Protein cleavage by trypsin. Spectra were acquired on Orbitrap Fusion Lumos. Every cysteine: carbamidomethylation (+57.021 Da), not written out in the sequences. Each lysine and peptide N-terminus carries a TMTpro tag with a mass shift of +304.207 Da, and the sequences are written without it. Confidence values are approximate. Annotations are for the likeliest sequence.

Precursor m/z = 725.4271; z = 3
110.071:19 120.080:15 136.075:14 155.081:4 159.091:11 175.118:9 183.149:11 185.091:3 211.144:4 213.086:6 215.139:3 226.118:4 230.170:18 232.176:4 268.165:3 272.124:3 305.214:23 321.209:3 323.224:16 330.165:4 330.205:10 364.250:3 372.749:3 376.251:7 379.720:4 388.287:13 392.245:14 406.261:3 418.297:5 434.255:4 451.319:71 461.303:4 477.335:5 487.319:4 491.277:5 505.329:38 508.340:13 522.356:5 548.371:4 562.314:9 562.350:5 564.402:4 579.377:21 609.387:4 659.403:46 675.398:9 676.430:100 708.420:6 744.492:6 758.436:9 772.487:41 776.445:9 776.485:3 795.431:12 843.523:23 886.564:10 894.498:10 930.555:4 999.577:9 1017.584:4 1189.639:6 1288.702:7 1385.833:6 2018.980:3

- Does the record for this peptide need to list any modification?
  No, none to report.

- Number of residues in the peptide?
  16 residues in total.

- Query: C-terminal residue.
  Residue: lysine (K).

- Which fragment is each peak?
  155.081 [internal-PG] | 183.149 [internal-LP-CO] | 185.091 [internal-DP-CO] | 211.144 [internal-LP] | 213.086 [internal-DP] | 226.118 [internal-PQ] | 268.165 [internal-LPG] | 272.124 [internal-VGD] | 305.214 [tag ion] | 330.205 [y3-NH3++] | 364.250 [a1] | 392.245 [b1] | 451.319 [y1] | 477.335 [a2] | 487.319 [b2-H2O] | 505.329 [b2] | 562.350 [y2-NH3] | 579.377 [y2] | 659.403 [b4] | 676.430 [y3] | 744.492 [a5] | 758.436 [y12++] | 772.487 [b5] | 843.523 [b6] | 886.564 [y5] | 930.555 [b7] | 999.577 [b8-H2O] | 1017.584 [b8] | 1288.702 [b11]

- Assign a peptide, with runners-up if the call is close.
  SLPGLASSVGDPLPQK
Chance of being right: 99%
Also possible: none

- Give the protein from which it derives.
  Probable ATP-dependent RNA helicase DDX28 (Ddx28, Q9CWT6), residues 524 to 539.